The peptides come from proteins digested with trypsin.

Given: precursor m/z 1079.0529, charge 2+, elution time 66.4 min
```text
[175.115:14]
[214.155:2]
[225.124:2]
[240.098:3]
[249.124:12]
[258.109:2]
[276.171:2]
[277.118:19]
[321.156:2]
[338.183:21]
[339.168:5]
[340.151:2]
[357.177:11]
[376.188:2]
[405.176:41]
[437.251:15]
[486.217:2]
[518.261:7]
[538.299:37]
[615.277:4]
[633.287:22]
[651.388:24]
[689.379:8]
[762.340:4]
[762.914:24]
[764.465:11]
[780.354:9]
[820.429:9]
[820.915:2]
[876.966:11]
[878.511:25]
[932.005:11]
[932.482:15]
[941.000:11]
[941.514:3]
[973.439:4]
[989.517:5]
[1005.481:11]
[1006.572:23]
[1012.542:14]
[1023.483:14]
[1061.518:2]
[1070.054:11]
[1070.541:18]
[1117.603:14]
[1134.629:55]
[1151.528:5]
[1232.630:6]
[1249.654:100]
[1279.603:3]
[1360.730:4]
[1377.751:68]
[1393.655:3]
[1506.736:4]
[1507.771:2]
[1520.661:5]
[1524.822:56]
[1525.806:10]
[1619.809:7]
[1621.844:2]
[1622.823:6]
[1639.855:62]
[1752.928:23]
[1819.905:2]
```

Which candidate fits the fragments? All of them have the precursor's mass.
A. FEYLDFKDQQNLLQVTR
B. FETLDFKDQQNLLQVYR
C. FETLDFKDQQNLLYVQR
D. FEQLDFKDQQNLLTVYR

The answer is D.

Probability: 99%
Ions assigned: {"y10": 1249.654, "y11": 1377.751, "y13": 1639.855, "y12": 1524.822, "y9": 1134.629, "b3": 405.176, "y4": 538.299, "y7": 878.511, "y12++": 762.914, "y5": 651.388, "y8": 1006.572, "y14": 1752.928, "b5": 633.287, "y2": 338.183, "b2": 277.118, "parent-NH3++": 1070.541, "y3": 437.251, "y15-NH3++": 932.482, "y1": 175.115, "y9-NH3": 1117.603, "b8": 1023.483, "a2": 249.124, "y14++": 876.966, "int QLD": 357.177, "b8-H2O": 1005.481, "y6": 764.465, "parent-H2O++": 1070.054, "y15-H2O++": 932.005, "y15++": 941.000, "y13++": 820.429, "b6": 780.354, "y11++": 689.379, "b4": 518.261, "b13": 1619.809, "y13-NH3": 1622.823, "y10-NH3": 1232.630, "b9": 1151.528, "y11-NH3": 1360.730, "b6-H2O": 762.340, "b12": 1506.736, "b5-H2O": 615.277, "int EQ-H2O": 240.098, "b11": 1393.655, "b10": 1279.603, "y13-H2O": 1621.844, "int FK": 276.171, "int EQ": 258.109, "int LDF": 376.188, "b15": 1819.905, "int EQLD": 486.217, "y2-NH3": 321.156}